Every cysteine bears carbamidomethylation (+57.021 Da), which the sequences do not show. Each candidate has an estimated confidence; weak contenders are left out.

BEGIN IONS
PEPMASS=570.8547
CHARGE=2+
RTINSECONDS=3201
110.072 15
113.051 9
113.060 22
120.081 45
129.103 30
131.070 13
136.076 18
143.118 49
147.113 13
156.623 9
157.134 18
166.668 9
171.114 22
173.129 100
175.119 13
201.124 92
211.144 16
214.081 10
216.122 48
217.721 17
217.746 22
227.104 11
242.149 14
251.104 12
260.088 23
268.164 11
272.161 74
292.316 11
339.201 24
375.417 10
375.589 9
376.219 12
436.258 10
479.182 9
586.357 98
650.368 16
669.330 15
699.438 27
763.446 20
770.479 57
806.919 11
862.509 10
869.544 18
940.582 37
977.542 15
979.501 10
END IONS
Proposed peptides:
1) SLAVALPLQTK (0.99)
Modified residues: none
Mass error: +3.0 ppm
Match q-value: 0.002
Protein: Pleiotropic regulator 1 (PLRG1, O43660)
Location: 125-135
Taxon: Homo sapiens
Observed mass: 1139.695 Da
Specificity: one end was not made by the enzyme
Residues the ladder does not order: S1-L2, P7-L8, Q9-T10
Ion assignments: y1-H2O at 129.10, internal AV-CO at 143.12, y1 at 147.11, internal AV at 171.11, a2 at 173.13, b2 at 201.12, internal LP at 211.14, internal LQ at 242.15, b3 at 272.16, internal PLQ at 339.20, y3 at 376.22, y5 at 586.36, y6 at 699.44, y7 at 770.48, y8 at 869.54, y9 at 940.58

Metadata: The sample analysed here came from Homo sapiens. Proteins were subjected to digestion with trypsin. The spectra come from Q Exactive, and fragmentation was by HCD.